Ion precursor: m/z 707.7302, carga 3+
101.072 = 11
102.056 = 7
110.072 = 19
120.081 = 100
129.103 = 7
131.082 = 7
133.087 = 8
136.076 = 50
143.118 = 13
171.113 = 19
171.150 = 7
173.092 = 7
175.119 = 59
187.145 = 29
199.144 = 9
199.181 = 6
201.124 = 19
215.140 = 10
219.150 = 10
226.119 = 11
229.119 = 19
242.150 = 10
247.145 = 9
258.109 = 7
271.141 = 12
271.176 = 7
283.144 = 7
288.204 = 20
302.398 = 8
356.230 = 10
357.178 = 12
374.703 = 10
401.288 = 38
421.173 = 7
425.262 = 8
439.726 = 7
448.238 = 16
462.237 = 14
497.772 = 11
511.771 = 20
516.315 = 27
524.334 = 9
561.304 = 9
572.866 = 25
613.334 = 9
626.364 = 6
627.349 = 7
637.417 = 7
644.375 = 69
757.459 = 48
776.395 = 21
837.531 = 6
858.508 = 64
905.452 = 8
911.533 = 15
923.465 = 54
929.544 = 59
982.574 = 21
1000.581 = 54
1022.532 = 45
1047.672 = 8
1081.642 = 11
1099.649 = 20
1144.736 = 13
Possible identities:
  LK[GG]QEYFVVAATLQDIIR 0.99
Modified residues: a diglycine remnant of ubiquitin on K2; Molecular formula: C97H157N25O28; Theoretical neutral mass: 2120.1630 Da; Cleavages seen: 14 of 16; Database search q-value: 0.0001; Residues whose order the peaks leave open: L1-K2, Q3-E4
Fragment annotation: 101.072 immonium Q | 102.056 immonium E | 120.081 immonium F | 136.076 immonium Y | 143.118 int(VA-CO) | 171.113 int(VA) | 171.150 int(VV-CO) | 173.092 int(AT) | 175.119 y1+ | 187.145 int(TL-CO) | 199.144 int(VV) | 201.124 int(DI-CO) | 215.140 int(TL) | 219.150 int(FV-CO) | 229.119 int(DI) | 242.150 int(LQ) | 247.145 int(FV) | 258.109 int(QE) | 271.176 y2-NH3+ | 288.204 y2+ | 356.230 b2+ | 357.178 int(LQD) | 401.288 y3+ | 421.173 int(QEY) | 462.237 b6++ | 511.771 b7++ | 516.315 y4+ | 561.304 b8++ | 613.334 b4+ | 626.364 y5-H2O+ | 627.349 y5-NH3+ | 644.375 y5+ | 757.459 y6+ | 776.395 b5+ | 858.508 y7+ | 905.452 b6-H2O+ | 911.533 y8-H2O+ | 923.465 b6+ | 929.544 y8+ | 982.574 y9-H2O+ | 1000.581 y9+ | 1022.532 b7+ | 1081.642 y10-H2O+ | 1099.649 y10+

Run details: In terms of species, the sample is from Homo sapiens. Recorded for this sample: strain: U2OS; material: cells; treatment: MG132 (proteasome inhibitor); dose: 10 µM; time: 4 h; medium: DMEM with 10% fetal bovine serum; extract: diGly (K-ε-GG) antibody enrichment; fraction: pool P2. The enzyme used for digestion was trypsin. Precursors were fragmented using HCD; instrument: Q Exactive.